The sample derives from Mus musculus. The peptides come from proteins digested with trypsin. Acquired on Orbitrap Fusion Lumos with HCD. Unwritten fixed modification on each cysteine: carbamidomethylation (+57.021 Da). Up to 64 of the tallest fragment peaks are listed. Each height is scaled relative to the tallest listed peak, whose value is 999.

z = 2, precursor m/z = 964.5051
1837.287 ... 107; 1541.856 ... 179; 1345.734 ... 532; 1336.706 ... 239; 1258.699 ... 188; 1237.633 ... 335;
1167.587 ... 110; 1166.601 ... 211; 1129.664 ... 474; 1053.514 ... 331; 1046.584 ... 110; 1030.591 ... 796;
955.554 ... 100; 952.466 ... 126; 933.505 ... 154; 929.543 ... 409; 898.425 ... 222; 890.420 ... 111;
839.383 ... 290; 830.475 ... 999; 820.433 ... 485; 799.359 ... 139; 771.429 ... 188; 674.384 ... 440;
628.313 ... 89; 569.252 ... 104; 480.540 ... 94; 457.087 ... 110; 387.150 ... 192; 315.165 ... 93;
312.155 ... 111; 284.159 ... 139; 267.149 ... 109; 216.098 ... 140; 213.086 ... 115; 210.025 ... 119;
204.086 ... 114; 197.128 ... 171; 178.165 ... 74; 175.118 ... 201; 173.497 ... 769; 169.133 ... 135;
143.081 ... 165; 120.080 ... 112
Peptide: AAEDPVSEVTVGVSVLAER
Conf.: almost certain, 99%
Mods: none | Theoretical neutral mass: 1926.9898 Da | Precursor mass error: +3.0 ppm | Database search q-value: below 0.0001 | Source protein: Protein kinase C delta type (Prkcd, P28867) | Neutral mass: 1926.996 Da | Stretches of unproven order: E3-D4, P5-V6, G12-V13, S14-E18
Assignments:
| m/z | ion |
|---|---|
| 143.081 | b(2) |
| 169.133 | int PV-CO |
| 175.118 | y(1) |
| 197.128 | int PV |
| 213.086 | int DP |
| 284.159 | int PVS |
| 312.155 | int DPV |
| 387.150 | b(4) |
| 674.384 | y(6) |
| 771.429 | y(15)^2 |
| 799.359 | b(8) |
| 820.433 | y(16)-NH3^2 |
| 830.475 | y(8) |
| 898.425 | b(9) |
| 929.543 | y(9) |
| 1030.591 | y(10) |
| 1129.664 | y(11) |
| 1258.699 | y(12) |
| 1345.734 | y(13) |
| 1541.856 | y(15) |